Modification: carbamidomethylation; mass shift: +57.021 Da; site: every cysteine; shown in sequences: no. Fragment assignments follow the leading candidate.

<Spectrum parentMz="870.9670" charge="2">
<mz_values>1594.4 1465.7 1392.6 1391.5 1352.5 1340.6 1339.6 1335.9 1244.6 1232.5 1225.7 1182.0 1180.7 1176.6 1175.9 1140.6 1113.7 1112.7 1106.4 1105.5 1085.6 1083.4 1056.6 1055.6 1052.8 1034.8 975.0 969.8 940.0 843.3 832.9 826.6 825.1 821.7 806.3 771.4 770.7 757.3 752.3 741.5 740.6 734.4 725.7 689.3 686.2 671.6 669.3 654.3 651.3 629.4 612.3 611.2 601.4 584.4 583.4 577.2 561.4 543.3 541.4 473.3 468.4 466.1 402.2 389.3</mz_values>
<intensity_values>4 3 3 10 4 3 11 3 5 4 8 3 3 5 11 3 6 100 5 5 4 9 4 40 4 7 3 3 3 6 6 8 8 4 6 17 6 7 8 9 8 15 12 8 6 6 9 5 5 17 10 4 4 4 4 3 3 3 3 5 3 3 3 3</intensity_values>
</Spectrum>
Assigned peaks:
- y3, 389.3
- y5, 561.4
- y6, 689.3
- y10, 1055.6
- y11, 1112.7
- y12, 1225.7
- y13, 1339.6
- y14++, 734.4
- b3, 402.2
- b5, 629.4
- b6, 686.2
- b11, 1180.7
- b13, 1352.5
- b14, 1465.7
- y5-H2O, 543.3
- y14-H2O++, 725.7
- b5-H2O, 611.2
- b5-NH3, 612.3
- b6-NH3, 669.3
- a5, 601.4
- y10 iso1, 1056.6
- y11 iso1, 1113.7
- y13 iso1, 1340.6
Rank 1: SWQNLGPVGIQTALEK
How sure: 0.99
Also possible: none close
Modifications: none
Chemical formula: C78H125N21O24
Error: -0.7 ppm
Backbone bonds with an ion: 9 of 15
Source protein: Penicillin-binding protein 2A (pbpA, P54488)
Protein positions: 435-450
Species: Bacillus subtilis
Precursor neutral mass: 1739.919 Da
Residues the ladder does not order: S1-W2, P7-I10, T12-A13, E15-K16

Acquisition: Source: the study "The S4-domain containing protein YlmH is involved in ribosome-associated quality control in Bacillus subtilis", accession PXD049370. Biological source: Bacillus subtilis subsp. subtilis str. 168. Sample details: strain: 168; material: cells; medium: LB; extract: anti-FLAG affinity pull-down, in-gel tryptic digest. Peptides were generated by digestion with trypsin. Instrument used: Q Exactive Plus. Fragment m/z values are accurate only to about 0.5.